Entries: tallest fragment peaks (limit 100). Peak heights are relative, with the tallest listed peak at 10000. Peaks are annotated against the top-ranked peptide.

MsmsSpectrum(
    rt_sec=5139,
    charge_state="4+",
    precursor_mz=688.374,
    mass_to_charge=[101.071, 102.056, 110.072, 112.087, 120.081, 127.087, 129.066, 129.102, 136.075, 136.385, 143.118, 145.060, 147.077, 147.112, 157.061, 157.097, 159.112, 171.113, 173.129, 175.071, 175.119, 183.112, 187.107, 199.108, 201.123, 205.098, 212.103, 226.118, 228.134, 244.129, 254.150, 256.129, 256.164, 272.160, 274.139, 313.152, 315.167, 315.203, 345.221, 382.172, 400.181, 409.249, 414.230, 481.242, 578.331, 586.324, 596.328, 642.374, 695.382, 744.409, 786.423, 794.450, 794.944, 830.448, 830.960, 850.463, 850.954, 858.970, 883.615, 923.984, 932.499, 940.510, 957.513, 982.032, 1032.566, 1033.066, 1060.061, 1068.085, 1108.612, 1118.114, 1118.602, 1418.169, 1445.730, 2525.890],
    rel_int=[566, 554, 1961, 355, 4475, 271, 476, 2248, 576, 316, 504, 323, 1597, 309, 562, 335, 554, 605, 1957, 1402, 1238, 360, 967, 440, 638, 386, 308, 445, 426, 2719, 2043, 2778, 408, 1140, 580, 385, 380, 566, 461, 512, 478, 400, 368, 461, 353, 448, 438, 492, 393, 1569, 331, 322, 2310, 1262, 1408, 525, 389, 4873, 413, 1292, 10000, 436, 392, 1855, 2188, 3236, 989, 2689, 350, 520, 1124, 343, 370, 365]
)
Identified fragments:
y17 2+	932.499
y16 2+	858.970
immonium F	120.081
y19 2+ isotope	1033.066
b3-H2O	256.129
VSG internal	244.129
y20 2+	1068.085
y14 2+	794.944
GV-CO internal	129.102
y19 2+	1032.566
VAT-H2O internal	254.150
immonium H	110.072
TV-CO internal	173.129
y18 2+	982.032
a2	147.077
y13 2+	744.409
b2	175.071
y17-NH3 2+	923.984
y15 2+	830.448
y1	175.119
VAT internal	272.160
SV internal	187.107
TV internal	201.123
VA internal	171.113
b3	274.139
immonium Y	136.075
GA-CO internal	101.071
b2-H2O	157.061
SV-CO internal	159.112
y16-NH3 2+	850.463
VA-CO internal	143.118
y11 2+	642.374
b5-H2O	400.181
GA internal	129.066
y3	345.221
VSG-H2O internal	226.118
y5	596.328
y8-NH3	940.510
GVV internal	256.164
y6	695.382
y8	957.513
FG internal	205.098
TV-H2O internal	183.112
immonium R-NH3	112.087
y21-H2O 2+	1108.612
GV internal	157.097
y14-NH3 2+	786.423
SG internal	145.060
y7	794.450
Peptide matches:
1. SSVSGVVATVFGATGFLGRYVVNHLGR	secure
PTMs: none
Chemical formula: C124H196N36O35
Calculated monoisotopic mass: 2749.4664 Da
Matched intensity: 85%
Bonds covered: 17 of 26
Taxon: Mus musculus
Precursor neutral mass: 2749.467 Da
Stretches of unproven order: S4-V7, G15-F16, L17-R19, N23-H24, L25-G26

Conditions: This sample is of Mus musculus origin. Sample details: strain: C57BL/6J; material: hippocampus; time: 7 days after status epilepticus induction. The proteins were cleaved with trypsin. MS instrument: Q Exactive.